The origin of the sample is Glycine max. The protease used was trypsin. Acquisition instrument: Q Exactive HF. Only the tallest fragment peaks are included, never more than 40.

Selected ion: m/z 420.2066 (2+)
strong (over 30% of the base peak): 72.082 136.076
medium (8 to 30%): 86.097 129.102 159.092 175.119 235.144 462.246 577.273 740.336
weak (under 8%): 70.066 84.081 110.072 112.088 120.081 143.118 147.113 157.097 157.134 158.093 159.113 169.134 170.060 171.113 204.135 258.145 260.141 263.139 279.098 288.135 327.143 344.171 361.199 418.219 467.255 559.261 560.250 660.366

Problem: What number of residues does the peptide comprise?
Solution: It contains 7 residues.

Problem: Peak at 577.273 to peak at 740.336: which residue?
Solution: The spacing of 163.063 matches tyrosine (Y), whose residue mass is 163.063.

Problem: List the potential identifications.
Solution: VYPSAM[Oxidation]R, probability 0.85

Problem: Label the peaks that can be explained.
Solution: 70.066 imm(P), 72.082 imm(V), 112.088 imm(R-NH3), 136.076 imm(Y), 158.093 y1-NH3+, 175.119 y1+, 235.144 a2+, 263.139 b2+, 559.261 y5-H2O+, 560.250 y5-NH3+, 577.273 y5+, 740.336 y6+

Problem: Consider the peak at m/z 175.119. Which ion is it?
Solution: At m/z 175.119 the ion is y1+, which denotes the last residue (R), charge 1+.